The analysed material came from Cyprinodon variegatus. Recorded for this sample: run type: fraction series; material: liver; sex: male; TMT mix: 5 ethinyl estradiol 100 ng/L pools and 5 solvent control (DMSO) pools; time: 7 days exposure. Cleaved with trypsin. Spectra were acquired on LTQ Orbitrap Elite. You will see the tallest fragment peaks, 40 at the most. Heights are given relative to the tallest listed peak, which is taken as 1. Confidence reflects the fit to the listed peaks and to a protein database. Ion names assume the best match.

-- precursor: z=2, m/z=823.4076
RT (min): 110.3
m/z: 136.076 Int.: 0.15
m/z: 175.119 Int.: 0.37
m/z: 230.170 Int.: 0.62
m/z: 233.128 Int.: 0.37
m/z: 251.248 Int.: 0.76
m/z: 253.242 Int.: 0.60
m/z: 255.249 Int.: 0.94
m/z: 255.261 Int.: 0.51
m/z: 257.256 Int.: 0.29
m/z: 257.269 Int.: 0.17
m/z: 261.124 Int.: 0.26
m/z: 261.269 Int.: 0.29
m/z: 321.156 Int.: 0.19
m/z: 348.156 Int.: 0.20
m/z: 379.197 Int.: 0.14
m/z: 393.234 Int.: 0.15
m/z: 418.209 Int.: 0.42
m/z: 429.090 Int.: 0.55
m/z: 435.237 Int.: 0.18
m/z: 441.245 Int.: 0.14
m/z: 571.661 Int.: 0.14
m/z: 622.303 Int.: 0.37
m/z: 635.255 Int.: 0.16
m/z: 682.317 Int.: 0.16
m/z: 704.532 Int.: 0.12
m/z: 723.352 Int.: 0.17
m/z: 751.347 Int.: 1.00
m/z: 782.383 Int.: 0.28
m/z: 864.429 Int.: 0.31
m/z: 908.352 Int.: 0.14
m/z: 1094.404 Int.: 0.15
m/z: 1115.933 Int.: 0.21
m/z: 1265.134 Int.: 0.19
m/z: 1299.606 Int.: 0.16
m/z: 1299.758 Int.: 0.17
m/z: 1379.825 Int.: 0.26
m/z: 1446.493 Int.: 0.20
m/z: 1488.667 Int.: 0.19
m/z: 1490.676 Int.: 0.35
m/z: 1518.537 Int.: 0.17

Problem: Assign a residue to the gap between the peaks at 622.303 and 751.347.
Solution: Observed difference: 129.044. Matching residue: glutamate (E). Residue mass: 129.043.

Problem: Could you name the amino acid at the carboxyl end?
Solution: Arginine (R)

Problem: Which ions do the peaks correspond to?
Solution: 175.119 is y1, 435.237 is y3, 782.383 is y6, 393.234 is b1, 622.303 is b4, 751.347 is b5, 864.429 is b6, 321.156 is y2-NH3, 418.209 is y3-NH3, 723.352 is a5, 348.156 is int(PYS), 136.076 is Imm-Y, 230.170 is intact tag

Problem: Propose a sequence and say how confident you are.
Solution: (+229.16)-YGGDEIPYSPYR (99%)